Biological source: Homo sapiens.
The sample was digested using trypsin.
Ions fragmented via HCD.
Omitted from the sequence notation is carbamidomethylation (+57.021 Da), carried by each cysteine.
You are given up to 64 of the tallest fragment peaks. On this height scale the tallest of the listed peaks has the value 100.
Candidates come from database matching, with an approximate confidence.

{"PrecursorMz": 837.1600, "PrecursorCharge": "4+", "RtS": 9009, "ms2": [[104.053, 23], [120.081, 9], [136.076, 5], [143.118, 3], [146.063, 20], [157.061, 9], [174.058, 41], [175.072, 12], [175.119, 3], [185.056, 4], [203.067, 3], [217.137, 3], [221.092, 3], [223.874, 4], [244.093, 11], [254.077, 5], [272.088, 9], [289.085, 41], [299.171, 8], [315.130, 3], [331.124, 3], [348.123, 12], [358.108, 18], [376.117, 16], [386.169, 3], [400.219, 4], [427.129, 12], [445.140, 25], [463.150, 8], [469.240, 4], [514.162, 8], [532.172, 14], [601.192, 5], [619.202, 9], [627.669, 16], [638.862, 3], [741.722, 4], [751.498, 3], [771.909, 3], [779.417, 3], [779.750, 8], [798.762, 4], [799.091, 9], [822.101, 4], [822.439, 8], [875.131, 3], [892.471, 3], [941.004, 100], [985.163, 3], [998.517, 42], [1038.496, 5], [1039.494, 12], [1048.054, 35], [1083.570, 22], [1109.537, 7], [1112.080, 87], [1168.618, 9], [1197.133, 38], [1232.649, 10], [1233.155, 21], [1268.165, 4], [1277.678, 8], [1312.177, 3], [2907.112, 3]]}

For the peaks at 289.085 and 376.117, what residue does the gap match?
They sit 87.032 apart, and that matches serine (S) (residue mass 87.032).

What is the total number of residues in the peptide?
It contains 31 residues.

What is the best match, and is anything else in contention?
(+42.01)-MDSSSSSSAAGLGAVDPQLQHFIEVETQKQR [secure]

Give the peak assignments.
mz,ion
175.119,y1 +R
1277.678,y10
771.909,y12^2+ +QH
892.471,y14^2+ +QL
941.004,y15^2+ +P
627.669,y15^3+
998.517,y16^2+ +D
1048.054,y17^2+ +V
1083.570,y18^2+ +A
1112.080,y19^2+ +G
741.722,y19^3+
1168.618,y20^2+ +L
779.417,y20^3+
1197.133,y21^2+ +G
1232.649,y22^2+ +A
822.101,y22^3+
1268.165,y23^2+ +A
174.058,b1 +(+42.01)-M
289.085,b2 +D
376.117,b3 +S
463.150,b4 +S
358.108,b3-H2O
445.140,b4-H2O
532.172,b5-H2O
619.202,b6-H2O
146.063,a1
348.123,a3
157.061,int SS-H2O
175.072,int SS
185.056,int DS-H2O
203.067,int DS
299.171,int AGLG
104.053,imm(M)
120.081,imm(F)
779.750,y20^3+ isotope
822.439,y22^3+ isotope
1233.155,y22^2+ isotope

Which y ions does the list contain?
y1, y10, y12, y14, y15, y16, y17, y18, y19, y20, y21, y22 and y23.